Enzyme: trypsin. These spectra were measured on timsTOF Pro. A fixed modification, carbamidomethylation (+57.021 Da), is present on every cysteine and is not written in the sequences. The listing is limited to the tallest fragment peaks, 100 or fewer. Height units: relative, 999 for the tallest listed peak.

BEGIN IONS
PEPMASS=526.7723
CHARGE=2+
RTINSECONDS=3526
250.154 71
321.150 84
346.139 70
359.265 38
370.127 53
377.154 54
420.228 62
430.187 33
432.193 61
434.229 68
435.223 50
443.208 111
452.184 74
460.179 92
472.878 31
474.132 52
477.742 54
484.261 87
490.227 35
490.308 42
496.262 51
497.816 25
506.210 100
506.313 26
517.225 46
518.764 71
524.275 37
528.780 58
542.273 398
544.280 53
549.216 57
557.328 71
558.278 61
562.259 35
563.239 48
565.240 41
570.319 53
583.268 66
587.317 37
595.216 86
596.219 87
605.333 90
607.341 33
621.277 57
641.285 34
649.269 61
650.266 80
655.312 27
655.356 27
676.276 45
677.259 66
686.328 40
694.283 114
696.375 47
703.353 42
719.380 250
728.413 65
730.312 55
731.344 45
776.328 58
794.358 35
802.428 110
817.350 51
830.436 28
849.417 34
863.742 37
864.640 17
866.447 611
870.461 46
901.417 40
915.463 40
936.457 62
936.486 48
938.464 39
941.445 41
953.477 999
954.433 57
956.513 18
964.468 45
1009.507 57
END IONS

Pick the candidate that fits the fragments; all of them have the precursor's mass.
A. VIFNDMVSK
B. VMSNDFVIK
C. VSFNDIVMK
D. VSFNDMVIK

Select D (VSFNDMVIK).

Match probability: 0.90
Fragment matches: y3 = 359.265, y4 = 490.308, b5 = 563.239, y5-H2O = 587.317, y5 = 605.333, b6-H2O = 676.276, b6-NH3 = 677.259, b6 = 694.283, y6 = 719.380, b7-NH3 = 776.328, y7-NH3 = 849.417, y7 = 866.447, y8-NH3 = 936.457, y8 = 953.477